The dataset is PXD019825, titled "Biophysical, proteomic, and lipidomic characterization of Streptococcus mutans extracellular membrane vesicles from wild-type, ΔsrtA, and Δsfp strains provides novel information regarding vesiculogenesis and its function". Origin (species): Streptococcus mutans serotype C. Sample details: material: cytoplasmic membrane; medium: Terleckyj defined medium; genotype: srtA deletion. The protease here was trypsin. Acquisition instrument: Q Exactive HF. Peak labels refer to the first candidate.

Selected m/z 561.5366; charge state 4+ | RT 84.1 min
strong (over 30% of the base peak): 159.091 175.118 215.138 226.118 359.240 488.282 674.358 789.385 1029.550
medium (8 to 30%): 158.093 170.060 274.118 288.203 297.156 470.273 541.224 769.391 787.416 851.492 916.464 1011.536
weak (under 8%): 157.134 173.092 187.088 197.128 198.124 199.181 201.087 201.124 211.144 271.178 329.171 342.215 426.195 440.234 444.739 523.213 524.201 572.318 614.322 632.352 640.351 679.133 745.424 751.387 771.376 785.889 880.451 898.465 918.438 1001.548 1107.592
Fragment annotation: 158.093 (y1-NH3), 159.091 (W immonium), 173.092 (int. AE-CO), 175.118 (y1), 198.124 (int. PQ-CO), 201.087 (int. AE), 211.144 (int. IP), 215.138 (a2), 226.118 (int. PQ), 271.178 (y2-NH3), 288.203 (y2), 297.156 (int. PQA), 329.171 (y5-NH3 2+), 342.215 (y3-NH3), 359.240 (y3), 426.195 (int. PQAE), 470.273 (y4-H2O), 488.282 (y4), 541.224 (int. PQAED), 614.322 (b5-H2O), 674.358 (y5), 751.387 (b6-H2O), 769.391 (b6), 771.376 (y6-H2O), 789.385 (y6), 898.465 (b7-H2O), 916.464 (b7), 918.438 (y7), 1011.536 (b8-H2O), 1029.550 (b8)
Top hit: ELFKNHFIPQAEDWEALR (confidence 99%)
Formula: C104H151N27O29 | Precursor error: +0.1 ppm | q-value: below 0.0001 | Protein match: Ribonucleoside-diphosphate reductase (nrdE, A0AAX1K5T3) | Species: Streptococcus mutans | Measured neutral mass: 2242.117 Da